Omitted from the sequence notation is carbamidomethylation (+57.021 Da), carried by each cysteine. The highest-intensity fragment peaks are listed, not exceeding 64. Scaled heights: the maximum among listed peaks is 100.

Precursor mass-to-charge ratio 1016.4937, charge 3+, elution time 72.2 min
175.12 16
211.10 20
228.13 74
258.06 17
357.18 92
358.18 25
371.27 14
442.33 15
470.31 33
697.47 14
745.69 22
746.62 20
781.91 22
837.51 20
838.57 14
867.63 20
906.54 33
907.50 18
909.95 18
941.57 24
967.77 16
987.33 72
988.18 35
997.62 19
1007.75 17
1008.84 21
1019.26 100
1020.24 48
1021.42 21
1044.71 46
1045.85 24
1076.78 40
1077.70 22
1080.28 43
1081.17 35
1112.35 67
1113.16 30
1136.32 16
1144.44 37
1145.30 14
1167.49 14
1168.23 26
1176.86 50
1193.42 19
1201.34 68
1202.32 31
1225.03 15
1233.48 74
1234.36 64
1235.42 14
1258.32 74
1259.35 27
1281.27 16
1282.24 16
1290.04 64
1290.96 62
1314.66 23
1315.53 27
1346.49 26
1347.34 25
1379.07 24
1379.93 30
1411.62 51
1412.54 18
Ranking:
* VQEILNQADGVM[+15.9949]ATAPTRDDAAWFQQR 0.99
Molecular formula: C130H203N39O44S; Monoisotopic mass: 3046.4567 Da; Error: +0.8 ppm; Matched intensity: 37%; Bond coverage: 13 of 26; Protein's organism: Toxoplasma gondii; Observed mass: 3046.459 Da
Matched peaks: y1+ = 175.12; b2-NH3+ = 211.10; b2+ = 228.13; b3+ = 357.18; b3+ M+1 = 358.18; a4+ = 442.33; b4+ = 470.31; b6+ = 697.47; y15++ = 867.63; y7+ = 906.54; y7+ M+1 = 907.50; y18++ = 1019.26; y19++ = 1076.78; y20++ = 1112.35; y9+ = 1136.32; b11+ = 1167.49; y22++ = 1233.48; y23++ = 1290.04; b12+ = 1314.66; y24++ = 1346.49

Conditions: Origin (species): Toxoplasma gondii. Digestion: trypsin. Spectrometer: Orbitrap Eclipse. Fragment masses are of low resolution, good to about 0.5 m/z.